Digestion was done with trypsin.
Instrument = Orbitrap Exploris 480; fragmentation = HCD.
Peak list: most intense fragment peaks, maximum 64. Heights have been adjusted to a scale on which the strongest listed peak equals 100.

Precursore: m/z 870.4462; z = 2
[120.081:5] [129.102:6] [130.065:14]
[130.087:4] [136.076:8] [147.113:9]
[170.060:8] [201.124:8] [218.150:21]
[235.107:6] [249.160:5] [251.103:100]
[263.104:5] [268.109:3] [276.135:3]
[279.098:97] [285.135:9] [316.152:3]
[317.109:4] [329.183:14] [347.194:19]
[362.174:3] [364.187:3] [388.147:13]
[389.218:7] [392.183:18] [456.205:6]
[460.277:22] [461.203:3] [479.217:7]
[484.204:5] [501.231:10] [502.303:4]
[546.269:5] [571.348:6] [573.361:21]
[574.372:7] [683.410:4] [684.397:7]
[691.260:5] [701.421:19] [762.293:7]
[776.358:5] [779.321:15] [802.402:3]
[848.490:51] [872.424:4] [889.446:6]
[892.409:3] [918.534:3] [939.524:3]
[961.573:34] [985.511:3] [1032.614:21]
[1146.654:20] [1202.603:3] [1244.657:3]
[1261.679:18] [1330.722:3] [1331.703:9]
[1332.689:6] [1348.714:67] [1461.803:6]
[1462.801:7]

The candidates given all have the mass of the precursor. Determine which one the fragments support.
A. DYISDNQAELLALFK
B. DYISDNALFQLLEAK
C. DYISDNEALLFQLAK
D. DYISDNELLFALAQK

B = DYISDNALFQLLEAK. Totals of matched b and y ions: 9 for A, 18 for B, 10 for C and 9 for D.

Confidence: 0.99
Interpreted peaks: {"120.081": "F immonium", "129.102": "y1-H2O", "130.087": "y1-NH3", "136.076": "Y immonium", "147.113": "y1", "201.124": "y2-NH3", "218.150": "y2", "251.103": "a2", "276.135": "int(FQ)", "279.098": "b2", "316.152": "int(ISD)", "317.109": "int(SDN)", "329.183": "y3-H2O", "347.194": "y3", "364.187": "a3", "388.147": "int(SDNA)", "389.218": "int(LFQ)", "392.183": "b3", "460.277": "y4", "461.203": "b4-H2O", "479.217": "b4", "502.303": "int(LFQL)", "573.361": "y5", "683.410": "y6-H2O", "684.397": "y6-NH3", "691.260": "b6-NH3", "701.421": "y6", "762.293": "b7-NH3", "779.321": "b7", "848.490": "y7", "892.409": "b8", "961.573": "y8", "1032.614": "y9", "1146.654": "y10", "1244.657": "y11-NH3", "1261.679": "y11", "1331.703": "y12-NH3", "1348.714": "y12", "1461.803": "y13", "1462.801": "y13 iso1"}